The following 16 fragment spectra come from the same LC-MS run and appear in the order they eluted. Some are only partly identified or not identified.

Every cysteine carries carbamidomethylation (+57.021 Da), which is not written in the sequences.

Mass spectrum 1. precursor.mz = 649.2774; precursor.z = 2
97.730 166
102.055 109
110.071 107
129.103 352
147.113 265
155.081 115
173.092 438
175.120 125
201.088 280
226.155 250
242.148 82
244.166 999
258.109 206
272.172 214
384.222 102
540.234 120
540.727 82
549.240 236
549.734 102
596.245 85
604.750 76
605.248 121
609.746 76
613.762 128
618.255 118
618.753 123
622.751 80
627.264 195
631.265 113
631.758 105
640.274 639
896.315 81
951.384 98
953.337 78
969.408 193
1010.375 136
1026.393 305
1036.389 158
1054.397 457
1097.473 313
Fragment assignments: y1 +K 147.113, y2 +P 244.166, y9 969.408, y11 +GA 1097.473, y11(2+) 549.240, y12(2+) +E 613.762, b2 +AE 201.088, b3 +G 258.109, b11 1054.397, y1-H2O 129.103, y2-H2O 226.155, y4-H2O 384.222, y11-H2O(2+) 540.234, y11-NH3(2+) 540.727, y12-H2O(2+) 604.750, y12-NH3(2+) 605.248, b11-H2O 1036.389, a2 173.092, a11 1026.393, parent-H2O(2+) 640.274, immonium E 102.055
Assignment: AEGAGTEEEGTPK, carrying a sodium ion in place of a proton (+21.982 Da) at an undetermined site - probable, 90%
Protein: Brain acid soluble protein 1 (Basp1, Q91XV3)
Precursor neutral mass: 1296.540 Da

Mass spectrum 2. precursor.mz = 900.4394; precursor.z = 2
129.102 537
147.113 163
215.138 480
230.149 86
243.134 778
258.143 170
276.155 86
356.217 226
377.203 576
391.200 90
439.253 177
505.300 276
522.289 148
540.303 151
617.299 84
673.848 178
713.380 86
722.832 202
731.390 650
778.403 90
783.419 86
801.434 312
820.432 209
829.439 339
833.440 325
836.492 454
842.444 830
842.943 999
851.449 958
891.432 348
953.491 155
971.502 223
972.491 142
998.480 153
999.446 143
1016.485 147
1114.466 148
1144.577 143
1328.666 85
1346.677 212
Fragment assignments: y1 +K 147.113, y2 +E 276.155, y3 +T 377.203, y4 +K 505.300, y6 +PE 731.390, y8 +TS(+79.97) 999.446, y9 +D 1114.466, y12(2+) +TTK 722.832, b2 +EL 243.134, b3 +I 356.217, b7 801.434, y1-H2O 129.102, y2-H2O 258.143, y6-H2O 713.380, y9-H3PO4 1016.485, y10-H3PO4 1144.577, y12-H3PO4 1346.677, y12-H3PO4(2+) 673.848, b4-H2O 439.253, b5-H2O 540.303, b7-H2O 783.419, b9-H3PO4 971.502, b14-H3PO4(2+) 778.403, a2 215.138, parent-H3PO4(2+) 851.449, parent-H2O(2+) 891.432, int TK 230.149
Assignment: ELITTKDTS(+79.97)PEKTEK - probable, 95%
Intensity explained: 66%
Cleavages seen: 9 of 14
Protein: Microtubule-associated protein 2 (Map2, P20357)
Precursor neutral mass: 1798.864 Da
Stretches of unproven order: E1-L2, T4-K6, T8-S9, P10-E11

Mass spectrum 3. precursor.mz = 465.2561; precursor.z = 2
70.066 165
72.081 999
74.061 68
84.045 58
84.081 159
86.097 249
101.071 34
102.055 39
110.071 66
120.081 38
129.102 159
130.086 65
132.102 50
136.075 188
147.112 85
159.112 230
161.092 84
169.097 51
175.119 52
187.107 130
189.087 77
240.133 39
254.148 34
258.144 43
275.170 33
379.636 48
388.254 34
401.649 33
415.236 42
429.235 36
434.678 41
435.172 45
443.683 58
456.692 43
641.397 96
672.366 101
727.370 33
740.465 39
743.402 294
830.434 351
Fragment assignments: y1 +L 132.102, y4 +PEA 429.235, y6 +SR 672.366, y7 +A 743.402, y8 +S 830.434, b2 +VS 187.107, b3 +A 258.144, b7 727.370, b2-H2O 169.097, b3-H2O 240.133, a2 159.112, immonium P 70.066, immonium V 72.081, immonium E-H2O 84.045, immonium L/I 86.097, immonium E 102.055
Assignment: VSASRPEAL - confident, 99%
Intensity explained: 64%
Cleavages seen: 6 of 8
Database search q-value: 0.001
Protein: Synaptotagmin-1 (Syt1, P46096)
Precursor neutral mass: 928.498 Da
Peptide ends: one end was not made by the enzyme
Stretches of unproven order: S4-R5, P6-E7

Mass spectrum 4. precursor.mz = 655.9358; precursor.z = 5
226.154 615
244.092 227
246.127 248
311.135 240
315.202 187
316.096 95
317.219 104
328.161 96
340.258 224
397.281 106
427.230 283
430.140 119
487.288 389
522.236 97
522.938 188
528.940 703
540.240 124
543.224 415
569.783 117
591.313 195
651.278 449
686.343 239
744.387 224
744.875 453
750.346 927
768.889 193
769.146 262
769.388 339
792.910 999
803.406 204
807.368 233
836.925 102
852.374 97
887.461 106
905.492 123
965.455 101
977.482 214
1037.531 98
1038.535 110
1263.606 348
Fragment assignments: y5 487.288, y15(2+) 744.387, y16(2+) +P 792.910, y16(3+) 528.940, y18(2+) +PK 905.492, y27(3+) 887.461, y3-H2O 315.202, y9-NH3(2+) 427.230, b17-H2O(2+) 836.925, b20-H2O(2+) 977.482
Assignment: TTPAEN(+0.98)GVNHTASLAPKPPSQAPHSQPAPGSVK via the M+1 peak - possible, 50% or TTPAENGVN(+0.98)HTASLAPKPPSQAPHSQPAPGSVK via the M+1 peak - unlikely, 10% or another sequence or form - possible, 40%
Precursor neutral mass: 3274.643 Da (M+1 peak)

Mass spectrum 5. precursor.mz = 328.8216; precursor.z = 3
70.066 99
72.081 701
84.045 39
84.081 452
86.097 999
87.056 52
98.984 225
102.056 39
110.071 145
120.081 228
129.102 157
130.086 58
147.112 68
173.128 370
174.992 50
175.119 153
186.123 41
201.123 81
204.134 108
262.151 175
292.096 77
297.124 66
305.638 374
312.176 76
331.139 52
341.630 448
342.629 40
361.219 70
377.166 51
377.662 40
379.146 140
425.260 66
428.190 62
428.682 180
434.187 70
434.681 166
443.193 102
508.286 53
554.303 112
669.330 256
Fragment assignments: y1 +K 147.112, y2 +G 204.134, y8(2+) 443.193, y1-H2O 129.102, y1-NH3 130.086, y7-H2O(2+) 377.166, y7-NH3(2+) 377.662, y8-H2O(2+) 434.187, y8-NH3(2+) 434.681, a2 186.123, immonium V 72.081, immonium K-NH3 84.081, immonium L/I 86.097, immonium N 87.056
Assignment: VNLAMDVGK + a calcium ion in place of two protons (+37.947 Da) (site open) - possible, 40% or another sequence or form - possible, 60%
Precursor neutral mass: 983.443 Da

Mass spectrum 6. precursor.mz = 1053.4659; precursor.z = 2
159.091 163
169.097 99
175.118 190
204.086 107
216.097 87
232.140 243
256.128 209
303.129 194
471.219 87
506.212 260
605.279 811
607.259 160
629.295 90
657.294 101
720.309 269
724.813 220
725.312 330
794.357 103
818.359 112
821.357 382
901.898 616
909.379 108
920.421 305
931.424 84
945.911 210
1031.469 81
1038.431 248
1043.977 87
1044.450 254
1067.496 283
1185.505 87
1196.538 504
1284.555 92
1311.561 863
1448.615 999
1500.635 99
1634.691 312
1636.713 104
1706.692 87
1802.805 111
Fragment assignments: y1 +R 175.118, y2 +G 232.140, y4 +CN 506.212, y5 +V 605.279, y6 +D 720.309, y7 +T 821.357, y8 +V 920.421, y9 +F 1067.496, y10 +E 1196.538, y11 +D 1311.561, y12 +H 1448.615, y12(2+) 724.813, y13 +W 1634.691, y15 +PA 1802.805, y15(2+) 901.898, b2 +TN 216.097, b3 +S 303.129, b5 +PA 471.219, b6 +W 657.294, b7 +H 794.357, b8 +D 909.379, b9 +E 1038.431, b10 +F 1185.505, b11 +V 1284.555, b13 +TD 1500.635, parent-NH3(2+) 1044.450, int PA 169.097, int SPA 256.128, int PAWHD 607.259, immonium W 159.091, y12(2+) isotope 725.312
Assignment: TNSPAWHDEFVTDVCNGR via the M+1 peak - confident, 99%
Intensity explained: 90%
Cleavages seen: 14 of 17
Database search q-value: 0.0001
Protein: Protein kinase C epsilon type (Prkce, P16054)
Precursor neutral mass: 2104.917 Da (M+1 peak)
Stretches of unproven order: T1-N2, P4-A5, C15-N16

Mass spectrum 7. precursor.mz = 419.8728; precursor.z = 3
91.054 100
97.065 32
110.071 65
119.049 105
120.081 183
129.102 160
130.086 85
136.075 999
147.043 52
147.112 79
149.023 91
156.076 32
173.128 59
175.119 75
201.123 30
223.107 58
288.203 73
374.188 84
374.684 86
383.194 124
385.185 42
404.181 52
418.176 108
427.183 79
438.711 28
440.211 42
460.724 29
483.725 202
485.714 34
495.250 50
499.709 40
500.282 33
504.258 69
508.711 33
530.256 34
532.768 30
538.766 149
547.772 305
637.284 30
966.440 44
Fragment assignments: y1 +K 147.112, y3 +E(+37.95)L 427.183, y7(2+) 383.194, y9(2+) +LE 504.258, y10(2+) +S 547.772, y1-H2O 129.102, y1-NH3 130.086, y7-H2O(2+) 374.188, y7-NH3(2+) 374.684, y8-H2O(2+) 438.711, y9-H2O(2+) 495.250, y10-H2O(2+) 538.766, a2 223.107, int SL-CO 173.128, int SL 201.123, immonium Y 136.075
Assignment: YSLEPVAAELK + a calcium ion in place of two protons (+37.947 Da) (site open) - probable, 90%
Protein: Phosphoglycerate kinase 1 (Pgk1, P09411)
Precursor neutral mass: 1256.597 Da

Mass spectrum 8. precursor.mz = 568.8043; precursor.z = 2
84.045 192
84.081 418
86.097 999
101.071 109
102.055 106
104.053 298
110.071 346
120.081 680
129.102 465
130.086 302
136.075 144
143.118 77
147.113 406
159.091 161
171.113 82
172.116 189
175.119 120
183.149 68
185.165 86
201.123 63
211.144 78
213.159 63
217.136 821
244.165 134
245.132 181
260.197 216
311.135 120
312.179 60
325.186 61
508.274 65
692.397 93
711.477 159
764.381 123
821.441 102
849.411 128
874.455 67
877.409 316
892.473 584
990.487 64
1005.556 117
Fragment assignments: y1 +K 147.113, y2 +L 260.197, y4 +PE(+21.98) 508.274, y6 +AI 692.397, y7 +E 821.441, y8 +A 892.473, y9 +I 1005.556, b2 +MI 245.132, b8 877.409, b9 +L 990.487, y1-H2O 129.102, y1-NH3 130.086, y8-H2O 874.455, a2 217.136, a8 849.411, int IP-CO 183.149, int IP 211.144, immonium E-H2O 84.045, immonium K-NH3 84.081, immonium L/I 86.097, immonium E 102.055, immonium M 104.053
Assignment: MIAEAIPELK with a sodium ion in place of a proton (+21.982 Da) (unlocalised) - probable, 90%
Protein: Malate dehydrogenase, mitochondrial (Mdh2, P08249)
Precursor neutral mass: 1135.594 Da

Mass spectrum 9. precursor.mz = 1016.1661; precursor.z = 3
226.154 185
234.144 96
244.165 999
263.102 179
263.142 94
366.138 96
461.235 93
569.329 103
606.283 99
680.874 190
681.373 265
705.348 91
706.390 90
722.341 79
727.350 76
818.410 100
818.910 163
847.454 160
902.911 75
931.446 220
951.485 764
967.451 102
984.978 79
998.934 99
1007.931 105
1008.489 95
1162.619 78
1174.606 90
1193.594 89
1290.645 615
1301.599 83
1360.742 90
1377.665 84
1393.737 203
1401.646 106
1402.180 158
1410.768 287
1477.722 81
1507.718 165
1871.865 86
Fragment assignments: y2 +PK 244.165, y5 +PID 569.329, y10 1174.606, y13 +STD 1477.722, b10 967.451, b18 1871.865, b19(2+) +P 984.978, b26(2+) 1401.646, y2-H2O 226.154, int PEHLE 606.283
Assignment: TVNSSAAAQHPEYLVSTDPEHLEPIDPK via the M+1 peak - possible, 60% or another sequence or form - possible, 40%
Precursor neutral mass: 3045.476 Da (M+1 peak)

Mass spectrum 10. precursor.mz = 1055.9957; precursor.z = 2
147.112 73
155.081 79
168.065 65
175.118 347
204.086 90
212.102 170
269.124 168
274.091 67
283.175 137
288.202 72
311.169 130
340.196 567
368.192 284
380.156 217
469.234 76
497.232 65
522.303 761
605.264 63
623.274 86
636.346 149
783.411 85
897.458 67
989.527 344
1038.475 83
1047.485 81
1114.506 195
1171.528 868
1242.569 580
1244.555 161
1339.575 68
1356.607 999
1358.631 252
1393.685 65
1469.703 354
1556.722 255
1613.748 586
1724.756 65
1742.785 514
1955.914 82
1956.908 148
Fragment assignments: y1 +R 175.118, y2 +L 288.202, y4 +SF 522.303, y5 +N 636.346, y6 +F 783.411, y7 +N 897.458, y9 +GC 1114.506, y10 +G 1171.528, y11 +A 1242.569, y12 +N 1356.607, y13 +I 1469.703, y14 +S 1556.722, y15 +G 1613.748, y16 +E 1742.785, y19 +GGV 1955.914, b2 +GP 155.081, b3 +G 212.102, b4 +G 269.124, b5 +V 368.192, b6 +E 497.232, y12-NH3 1339.575, y16-H2O 1724.756, b8-H2O 623.274, a5 340.196, int PGGV 311.169, y19 isotope 1956.908
Assignment: GPGGVEGSINAGGCNFNSFLR via the M+1 peak - confident, 99%
Intensity explained: 81%
Cleavages seen: 17 of 20
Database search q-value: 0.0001
Protein: Phospholipid phosphatase-related protein type 3 (Plppr3, Q7TPB0)
Precursor neutral mass: 2109.977 Da (M+1 peak)
Stretches of unproven order: G1-P2, G13-C14, S18-F19

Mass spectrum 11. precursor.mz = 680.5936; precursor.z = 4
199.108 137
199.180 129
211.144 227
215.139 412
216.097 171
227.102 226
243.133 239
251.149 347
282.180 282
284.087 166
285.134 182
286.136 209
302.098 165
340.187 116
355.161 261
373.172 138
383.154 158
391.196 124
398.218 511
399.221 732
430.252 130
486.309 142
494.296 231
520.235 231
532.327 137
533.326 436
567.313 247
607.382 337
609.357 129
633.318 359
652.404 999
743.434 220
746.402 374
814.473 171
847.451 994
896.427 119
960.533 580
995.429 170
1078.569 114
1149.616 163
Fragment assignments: y4 494.296, y5 +I 607.382, b2 +IE 243.133, b3 +P 340.187, y11-NH3 1149.616, a2 215.139
Assignment: IEPELEGSSAVTSHDSSTNGLISFIK via the M+1 peak - possible, 55% or another sequence or form - possible, 45%
Precursor neutral mass: 2718.345 Da (M+1 peak)

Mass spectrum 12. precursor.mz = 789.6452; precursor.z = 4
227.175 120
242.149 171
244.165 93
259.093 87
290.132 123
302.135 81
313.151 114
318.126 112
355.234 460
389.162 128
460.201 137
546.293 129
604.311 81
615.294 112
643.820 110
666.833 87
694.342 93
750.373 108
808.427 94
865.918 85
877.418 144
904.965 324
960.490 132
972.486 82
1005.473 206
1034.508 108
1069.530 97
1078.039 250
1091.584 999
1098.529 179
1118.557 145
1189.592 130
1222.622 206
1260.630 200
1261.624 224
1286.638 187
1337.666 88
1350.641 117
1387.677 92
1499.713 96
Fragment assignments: y2 +PK 244.165, y10 1189.592, y11 +P 1286.638, y11(2+) 643.820, y12 +T 1387.677, y12(2+) 694.342, y17(2+) 972.486, y19(2+) +PN 1078.039, b6 615.294, y19-NH3(2+) 1069.530, y20-H2O(2+) 1118.557, y23-H2O(2+) 1261.624, int PNT 313.151
Assignment: SLEGEVASQVPNTLNEVTPEKLDMTNNPK via the M+1 peak - probable, 90%
Intensity explained: 26%
Cleavages seen: 7 of 28
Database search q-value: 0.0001
Protein: Reticulon-3 (Rtn3, Q9ES97)
Precursor neutral mass: 3154.552 Da (M+1 peak)
Stretches of unproven order: S1-V6, A7-V10, P11-N12, T13-V17, E20-N27, P28-K29

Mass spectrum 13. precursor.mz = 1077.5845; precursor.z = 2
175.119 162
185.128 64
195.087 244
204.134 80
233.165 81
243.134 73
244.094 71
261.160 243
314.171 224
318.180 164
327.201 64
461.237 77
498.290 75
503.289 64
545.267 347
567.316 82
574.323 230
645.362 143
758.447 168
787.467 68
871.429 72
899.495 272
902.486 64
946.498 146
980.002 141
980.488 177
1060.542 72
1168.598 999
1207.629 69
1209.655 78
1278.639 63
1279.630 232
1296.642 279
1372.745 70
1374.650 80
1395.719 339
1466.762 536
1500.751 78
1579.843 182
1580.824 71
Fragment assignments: y1 +R 175.119, y5 545.267, y8 +QLL 899.495, y11 +PGD 1168.598, y12 +Q 1296.642, y13 +V 1395.719, y14 +A 1466.762, y15 +I 1579.843, b2 +FI 261.160, b4 +LE 503.289, b5 +A 574.323, b7 +IA 758.447, y12-H2O 1278.639, y12-NH3 1279.630, a2 233.165, int AI 185.128, int LE 243.134, int DQ 244.094, int LEA 314.171
Assignment: FILEAIAVQPGDQLLGPESR via the M+1 peak - confident, 99%
Intensity explained: 69%
Cleavages seen: 10 of 19
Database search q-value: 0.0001
Protein: Huntingtin (Htt, P42859)
Precursor neutral mass: 2153.154 Da (M+1 peak)
Stretches of unproven order: F1-I2, L3-E4, P10-D12, Q13-L15, G16-S19

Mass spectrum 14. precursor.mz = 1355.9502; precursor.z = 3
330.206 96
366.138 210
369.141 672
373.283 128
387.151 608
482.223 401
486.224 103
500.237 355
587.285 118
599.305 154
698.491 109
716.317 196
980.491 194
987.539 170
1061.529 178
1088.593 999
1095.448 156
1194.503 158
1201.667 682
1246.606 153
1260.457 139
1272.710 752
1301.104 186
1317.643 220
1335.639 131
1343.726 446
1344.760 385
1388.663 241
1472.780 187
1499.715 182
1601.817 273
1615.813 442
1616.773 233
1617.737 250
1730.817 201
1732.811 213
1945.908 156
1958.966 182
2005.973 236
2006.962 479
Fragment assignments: y3 +LIK 373.283, y8 987.539, y9 +T 1088.593, y10 +I 1201.667, y11 +A 1272.710, y12 +A 1343.726, y13 +E 1472.780, y14 +E 1601.817, b3 +EEQ 387.151, b4 +L 500.237, b5 +V 599.305, b3-H2O 369.141, b4-H2O 482.223
Assignment: EEQLVSFDSHEEWN(+0.98)QMQSQEEEAAITEQDLELIK via the M+2 peak - possible, 40% or EEQLVSFDSHEEWNQMQSQEEEAAITEQDLELIK via the M+3 peak - unlikely, 20% or EEQLVSFDSHEEWNQMQ(+0.98)SQEEEAAITEQDLELIK via the M+2 peak - unlikely, 10% or EEQLVSFDSHEEWNQ(+0.98)MQSQEEEAAITEQDLELIK via the M+2 peak - unlikely, 10% or another sequence or form - unlikely, 20%
The extra dalton could be deamidation or an isotope peak.
Precursor neutral mass: 4064.829 Da (M+2 peak)

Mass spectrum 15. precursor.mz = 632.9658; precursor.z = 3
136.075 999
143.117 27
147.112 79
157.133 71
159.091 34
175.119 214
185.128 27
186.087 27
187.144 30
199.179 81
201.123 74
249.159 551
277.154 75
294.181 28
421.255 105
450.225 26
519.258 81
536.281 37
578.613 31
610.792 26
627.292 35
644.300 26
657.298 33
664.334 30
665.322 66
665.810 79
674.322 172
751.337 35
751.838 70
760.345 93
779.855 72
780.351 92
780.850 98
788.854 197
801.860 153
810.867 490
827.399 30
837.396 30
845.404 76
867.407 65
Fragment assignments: y1 +R 175.119, y3 +FV 421.255, y4 +D 536.281, y5 +Q 664.334, y6 +Y 827.399, y13(2+) 760.345, y14(2+) +T 810.867, y15(2+) +I 867.407, b2 +YI 277.154, y4-NH3 519.258, y13-H2O(2+) 751.337, y13-NH3(2+) 751.838, y14-H2O(2+) 801.860, a2 249.159, parent-NH3(3+) 627.292, int AL-CO 157.133, int AL 185.128, immonium Y 136.075
Assignment: YITGDQLGALYQDFVR, carrying a calcium ion in place of two protons (+37.947 Da) at an undetermined site - probable, 90%
Protein: Gamma-enolase (Eno2, P17183)
Precursor neutral mass: 1895.876 Da

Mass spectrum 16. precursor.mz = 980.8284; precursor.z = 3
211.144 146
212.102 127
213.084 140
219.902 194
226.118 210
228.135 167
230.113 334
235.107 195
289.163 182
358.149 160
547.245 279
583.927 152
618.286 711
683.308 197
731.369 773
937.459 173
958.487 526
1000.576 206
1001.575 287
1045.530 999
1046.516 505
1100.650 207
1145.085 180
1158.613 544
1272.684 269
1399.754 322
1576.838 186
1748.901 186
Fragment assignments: y2 +NR 289.163, y4 +EE 547.245, y5 +A 618.286, y6 +L 731.369, y9 +SNL 1045.530, y10 +I 1158.613, y12 +QI 1399.754, b2 +AY 235.107, b6 683.308, int VQ 228.135
Assignment: AYYSPTPGDVQNFVQIISNLLAEENR via the M+2 peak - probable, 90%
Intensity explained: 51%
Cleavages seen: 9 of 25
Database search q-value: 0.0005
Protein: Adhesion G protein-coupled receptor B1 (Adgrb1, Q3UHD1)
Precursor neutral mass: 2939.463 Da (M+2 peak)
Stretches of unproven order: A1-Y2, Y3-T6, P7-V14, Q15-I16, S18-L20, N25-R26

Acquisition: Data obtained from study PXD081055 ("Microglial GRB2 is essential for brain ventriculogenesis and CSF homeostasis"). Organism of origin: Mus musculus. Sample details: material: whole brain; genotype: microglia-specific Grb2 knockout (Cx3cr1-Cre Grb2 fl/fl); health: hydrocephalus. The digestion used trypsin. Spectra were recorded on Q Exactive Plus using HCD fragmentation.